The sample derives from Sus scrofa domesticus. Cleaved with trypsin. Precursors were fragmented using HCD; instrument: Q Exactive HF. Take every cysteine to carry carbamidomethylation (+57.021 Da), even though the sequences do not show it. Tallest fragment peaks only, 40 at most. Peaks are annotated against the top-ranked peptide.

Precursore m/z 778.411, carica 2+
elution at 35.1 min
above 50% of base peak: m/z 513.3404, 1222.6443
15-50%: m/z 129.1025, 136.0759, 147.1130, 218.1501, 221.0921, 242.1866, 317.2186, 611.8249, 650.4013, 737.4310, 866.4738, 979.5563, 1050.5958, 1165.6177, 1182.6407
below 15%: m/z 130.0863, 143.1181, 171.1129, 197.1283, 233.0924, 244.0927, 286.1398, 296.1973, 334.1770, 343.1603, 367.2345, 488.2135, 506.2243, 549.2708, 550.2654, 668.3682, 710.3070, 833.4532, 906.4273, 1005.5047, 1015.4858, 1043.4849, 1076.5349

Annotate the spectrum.
m/z 129.1025: y1-H2O
m/z 130.0863: y1-NH3
m/z 136.0759: immonium Y
m/z 143.1181: internal GI-CO
m/z 147.1130: y1
m/z 171.1129: internal GI
m/z 197.1283: internal PV
m/z 218.1501: y2
m/z 221.0921: b2
m/z 244.0927: internal GDA
m/z 286.1398: internal IGD
m/z 296.1973: internal PVV
m/z 317.2186: y3
m/z 334.1770: b3
m/z 343.1603: internal GIGD
m/z 367.2345: internal PVVA
m/z 488.2135: b5-H2O
m/z 506.2243: b5
m/z 513.3404: y5
m/z 611.8249: y12(2+)
m/z 650.4013: y6
m/z 668.3682: y13(2+)
m/z 737.4310: y7
m/z 866.4738: y8
m/z 906.4273: b9
m/z 979.5563: y9
m/z 1015.4858: a10
m/z 1043.4849: b10
m/z 1050.5958: y10
m/z 1165.6177: y11
m/z 1222.6443: y12

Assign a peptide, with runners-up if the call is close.
YGIGDALESHPVVAK
Assignment confidence: confident, 99%
Next best: none